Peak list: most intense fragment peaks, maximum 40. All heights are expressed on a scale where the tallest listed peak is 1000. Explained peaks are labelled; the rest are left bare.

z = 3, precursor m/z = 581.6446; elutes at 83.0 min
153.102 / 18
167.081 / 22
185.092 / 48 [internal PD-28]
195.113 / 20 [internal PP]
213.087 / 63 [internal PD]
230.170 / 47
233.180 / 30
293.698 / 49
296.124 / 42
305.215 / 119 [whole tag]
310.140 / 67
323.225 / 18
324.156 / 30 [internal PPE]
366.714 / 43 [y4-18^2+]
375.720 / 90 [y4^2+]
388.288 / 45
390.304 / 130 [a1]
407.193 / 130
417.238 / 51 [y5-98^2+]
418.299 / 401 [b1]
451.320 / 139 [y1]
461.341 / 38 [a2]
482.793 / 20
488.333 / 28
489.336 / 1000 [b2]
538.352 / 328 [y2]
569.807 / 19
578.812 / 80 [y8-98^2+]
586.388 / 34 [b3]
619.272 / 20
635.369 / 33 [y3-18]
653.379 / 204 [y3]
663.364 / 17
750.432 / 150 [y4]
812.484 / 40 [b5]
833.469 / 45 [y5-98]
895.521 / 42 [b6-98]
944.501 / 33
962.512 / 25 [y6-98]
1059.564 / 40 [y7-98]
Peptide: (+304.21)-IAPPET(+79.97)PDSK(+304.21)
How sure: 99%
Modified residues: a TMTpro tag on the N-terminus, phosphorylation on T6 and a TMTpro tag on K10 | Monoisotopic mass: 1741.9149 Da | Mass error: -1.7 ppm | Explained intensity: 84% | Cleavages seen: 8 of 9 | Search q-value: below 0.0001 | Protein: Insulin-like growth factor 2 mRNA-binding protein 1 (IGF2BP1, Q9NZI8) | Protein positions: 441-450 | Neutral mass: 1741.912 Da

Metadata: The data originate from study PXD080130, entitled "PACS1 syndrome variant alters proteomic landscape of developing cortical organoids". The sample comes from Homo sapiens. The sample: material: cortical organoids. The peptides result from digestion with trypsin. Acquired on Orbitrap Fusion Lumos with HCD.